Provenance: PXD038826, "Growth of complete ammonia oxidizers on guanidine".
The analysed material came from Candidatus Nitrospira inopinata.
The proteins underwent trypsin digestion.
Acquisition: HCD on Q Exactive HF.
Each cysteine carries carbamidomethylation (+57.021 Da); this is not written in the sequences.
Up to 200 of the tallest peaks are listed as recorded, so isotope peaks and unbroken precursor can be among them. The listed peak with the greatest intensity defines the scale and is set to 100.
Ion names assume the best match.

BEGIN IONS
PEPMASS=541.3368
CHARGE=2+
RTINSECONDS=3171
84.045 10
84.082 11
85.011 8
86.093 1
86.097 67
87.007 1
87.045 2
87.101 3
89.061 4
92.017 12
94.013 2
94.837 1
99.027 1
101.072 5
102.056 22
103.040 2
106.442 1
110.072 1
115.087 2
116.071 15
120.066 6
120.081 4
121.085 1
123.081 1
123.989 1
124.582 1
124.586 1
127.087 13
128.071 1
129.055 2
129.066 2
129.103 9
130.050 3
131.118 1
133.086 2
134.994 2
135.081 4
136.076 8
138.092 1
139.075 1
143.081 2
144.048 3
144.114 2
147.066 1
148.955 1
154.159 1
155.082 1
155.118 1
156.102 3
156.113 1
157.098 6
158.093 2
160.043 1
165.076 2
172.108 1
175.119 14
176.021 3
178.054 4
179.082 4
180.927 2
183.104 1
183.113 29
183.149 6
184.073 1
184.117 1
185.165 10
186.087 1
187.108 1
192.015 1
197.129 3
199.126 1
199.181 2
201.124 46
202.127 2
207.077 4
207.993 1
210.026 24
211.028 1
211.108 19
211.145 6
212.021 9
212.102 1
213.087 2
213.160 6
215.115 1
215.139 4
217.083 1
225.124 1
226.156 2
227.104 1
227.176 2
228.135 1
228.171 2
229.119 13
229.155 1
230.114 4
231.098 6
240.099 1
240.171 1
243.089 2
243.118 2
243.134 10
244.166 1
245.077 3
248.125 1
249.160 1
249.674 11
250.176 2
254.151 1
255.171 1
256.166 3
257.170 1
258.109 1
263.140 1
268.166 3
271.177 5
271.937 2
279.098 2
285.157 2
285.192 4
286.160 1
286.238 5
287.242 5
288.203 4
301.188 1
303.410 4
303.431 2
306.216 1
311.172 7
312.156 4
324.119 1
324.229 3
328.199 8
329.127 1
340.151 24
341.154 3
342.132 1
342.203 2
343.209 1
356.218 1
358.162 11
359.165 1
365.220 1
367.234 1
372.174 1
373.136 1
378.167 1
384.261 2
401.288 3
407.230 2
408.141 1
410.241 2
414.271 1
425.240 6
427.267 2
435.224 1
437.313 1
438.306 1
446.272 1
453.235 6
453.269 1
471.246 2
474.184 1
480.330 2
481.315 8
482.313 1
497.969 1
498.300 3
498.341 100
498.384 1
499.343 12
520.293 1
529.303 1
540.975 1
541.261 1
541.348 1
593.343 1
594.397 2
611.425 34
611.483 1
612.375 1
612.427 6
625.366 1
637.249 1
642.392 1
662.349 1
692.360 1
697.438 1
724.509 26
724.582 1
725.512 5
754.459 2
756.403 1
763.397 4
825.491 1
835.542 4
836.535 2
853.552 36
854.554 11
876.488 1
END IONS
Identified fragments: 175.119 y1 +R, 288.203 y2 +L, 401.288 y3 +I, 498.341 y4 +P, 249.674 y4²⁺, 611.425 y5 +L, 306.216 y5²⁺, 724.509 y6 +L, 853.552 y7 +E, 229.119 b2 +EV, 358.162 b3 +E, 471.246 b4 +L, 158.093 y1-NH3, 271.177 y2-NH3, 384.261 y3-NH3, 480.330 y4-H2O, 481.315 y4-NH3, 594.397 y5-NH3, 835.542 y7-H2O, 211.108 b2-H2O, 340.151 b3-H2O, 453.235 b4-H2O, 102.056 a1, 201.124 a2, 183.149 int LP-CO, 199.181 int LL-CO, 211.145 int LP, 215.139 int EL-CO, 225.124 int EL-H2O, 227.176 int LL, 243.134 int EL, 324.229 int LLP, 342.203 int VEL, 356.218 int ELL, 437.313 int LLPI, 453.269 int ELLP, 84.045 imm(E-H2O), 86.097 imm(L/I), 87.101 imm(L/I)+i, 202.127 a2+i, 250.176 y4²⁺+i, 341.154 b3-H2O+i, 359.165 b3+i, 499.343 y4+i, 612.427 y5+i, 725.512 y6+i, 854.554 y7+i
Proposed peptide: EVELLPILR
Chance of being right: 0.99
Precursor error: +4.4 ppm
Matched intensity: 57%
Observed mass: 1080.659 Da
Order taken from the database: E1-V2